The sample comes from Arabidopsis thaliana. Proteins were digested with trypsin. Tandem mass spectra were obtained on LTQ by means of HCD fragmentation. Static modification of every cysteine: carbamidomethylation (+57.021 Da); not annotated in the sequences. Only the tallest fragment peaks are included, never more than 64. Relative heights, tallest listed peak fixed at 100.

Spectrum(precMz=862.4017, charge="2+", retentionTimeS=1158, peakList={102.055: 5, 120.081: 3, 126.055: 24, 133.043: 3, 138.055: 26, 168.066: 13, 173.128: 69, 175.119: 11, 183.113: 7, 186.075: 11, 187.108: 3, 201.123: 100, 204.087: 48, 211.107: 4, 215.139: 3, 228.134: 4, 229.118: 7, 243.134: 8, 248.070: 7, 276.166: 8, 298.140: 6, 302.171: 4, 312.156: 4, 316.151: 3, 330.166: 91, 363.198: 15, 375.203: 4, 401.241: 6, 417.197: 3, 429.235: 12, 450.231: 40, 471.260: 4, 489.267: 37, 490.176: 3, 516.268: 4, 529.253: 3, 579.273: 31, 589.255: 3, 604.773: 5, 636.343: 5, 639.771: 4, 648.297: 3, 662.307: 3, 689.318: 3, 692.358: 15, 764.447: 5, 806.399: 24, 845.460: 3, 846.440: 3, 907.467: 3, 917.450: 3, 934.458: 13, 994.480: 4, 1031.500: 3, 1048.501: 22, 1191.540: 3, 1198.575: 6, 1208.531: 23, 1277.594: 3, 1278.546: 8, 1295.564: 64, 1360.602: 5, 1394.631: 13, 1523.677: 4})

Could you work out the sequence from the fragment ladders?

The precursor ion at m/z 862.4017 carries charge 2+, so its neutral mass is 1722.789 Da.

The y series goes from the C-terminus, and its starting value is water plus a proton (19.018):
y1 175.119: +156.101 = R
y2 276.166: +101.047 = T
y3 363.198: +87.032 = S
y4 450.231: +87.033 = S
y5 579.273: +129.042 = E
y6 692.358: +113.085 = L/I
y7 806.399: +114.041 = N
y8 934.458: +128.059 = Q
y9 1048.501: +114.043 = N
y10 1208.531: +160.030 = C(+57.02)
y11 1295.564: +87.033 = S
y12 1394.631: +99.067 = V
y13 1523.677: +129.046 = E
Taking the last y ion from MH+ leaves 200.12 = a gap, perhaps L/I + S, or T + V

We read the b series from the N-terminus, starting from a proton (1.007):
b2 201.123: +200.116 = a gap, perhaps L/I + S, or T + V
b3 330.166: +129.043 = E
b4 429.235: +99.069 = V
b5 516.268: +87.033 = S

Sequence with mass gaps: <200.116>EVSCNQNLESSTR. Mass does not tell L from I, so L stands for either.

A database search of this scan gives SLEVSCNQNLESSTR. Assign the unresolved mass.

SL weighs 200.116, for the gap of 200.116.
Whole peptide: calculated 1722.784 Da, measured 1722.789.

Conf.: 99%
Peaks accounted for:
  201.123 b2
  330.166 b3
  173.128 a2
  1295.564 y11
  450.231 y4
  579.273 y5
  806.399 y7
  1208.531 y10
  1048.501 y9
  363.198 y3
  692.358 y6
  934.458 y8
  1394.631 y12
  429.235 b4
  175.119 y1
  276.166 y2
  243.134 int LE
  1278.546 y11-NH3
  229.118 int EV
  183.113 b2-H2O
  248.070 int SC
  401.241 a4
  298.140 int EVS-H2O
  102.055 imm(E)
  604.773 y10^2
  228.134 int NL
  1523.677 y13
  639.771 y11-NH3^2
  516.268 b5
  302.171 a3
  211.107 int EV-H2O
  312.156 b3-H2O
  187.108 int VS
  215.139 int LE-CO
  133.043 imm(C(cam))
  417.197 int LESS
  316.151 int EVS